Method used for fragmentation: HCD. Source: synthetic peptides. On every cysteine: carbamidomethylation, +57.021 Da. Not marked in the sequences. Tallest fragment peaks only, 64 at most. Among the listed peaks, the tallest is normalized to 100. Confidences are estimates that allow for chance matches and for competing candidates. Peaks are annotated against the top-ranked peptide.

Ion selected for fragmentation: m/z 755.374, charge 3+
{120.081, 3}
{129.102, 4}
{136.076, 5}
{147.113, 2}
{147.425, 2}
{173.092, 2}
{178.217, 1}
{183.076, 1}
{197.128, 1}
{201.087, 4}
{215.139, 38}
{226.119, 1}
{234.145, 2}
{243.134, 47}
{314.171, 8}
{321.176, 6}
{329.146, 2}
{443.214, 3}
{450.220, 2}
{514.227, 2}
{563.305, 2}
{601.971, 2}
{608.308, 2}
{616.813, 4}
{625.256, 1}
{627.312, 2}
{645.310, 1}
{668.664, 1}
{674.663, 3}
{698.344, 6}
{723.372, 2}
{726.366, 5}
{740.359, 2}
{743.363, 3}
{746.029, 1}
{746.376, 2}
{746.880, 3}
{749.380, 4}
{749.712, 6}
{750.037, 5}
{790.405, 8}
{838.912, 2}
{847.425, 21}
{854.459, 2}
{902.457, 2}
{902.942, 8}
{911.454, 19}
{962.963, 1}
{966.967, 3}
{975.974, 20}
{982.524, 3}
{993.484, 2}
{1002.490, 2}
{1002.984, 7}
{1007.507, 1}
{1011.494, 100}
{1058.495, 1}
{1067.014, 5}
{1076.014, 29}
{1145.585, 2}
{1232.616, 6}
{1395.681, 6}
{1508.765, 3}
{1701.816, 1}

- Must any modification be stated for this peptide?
  Nope.

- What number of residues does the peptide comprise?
  The peptide has 19 residues.

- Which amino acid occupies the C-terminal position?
  Lysine, K.

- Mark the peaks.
  129.102 [y1-18], 136.076 [immonium Y], 147.113 [y1], 173.092 [internal EA-28], 183.076 [internal EA-18], 201.087 [internal EA], 215.139 [a2], 234.145 [y2], 243.134 [b2], 314.171 [b3], 321.176 [y3], 329.146 [internal AEQ], 443.214 [b4], 450.220 [y4], 563.305 [y5], 616.813 [y10^2+], 674.663 [y17^3+], 698.344 [y11^2+], 726.366 [y6], 746.376 [y12-17^2+], 746.880 [y12-17^2+ iso1], 790.405 [y13^2+], 838.912 [y14-17^2+], 847.425 [y14^2+], 854.459 [y7], 902.457 [y15-18^2+], 902.942 [y15-17^2+], 911.454 [y15^2+], 966.967 [y16-18^2+], 975.974 [y16^2+], 982.524 [y8], 1002.490 [y17-18^2+], 1002.984 [y17-17^2+], 1011.494 [y17^2+], 1067.014 [y18-18^2+], 1076.014 [y18^2+], 1145.585 [y9], 1232.616 [y10], 1395.681 [y11], 1508.765 [y12], 1701.816 [b14]

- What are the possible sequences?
  IEAEQNALYSYQKYLESSK
Certainty: confident
Alternatives: none close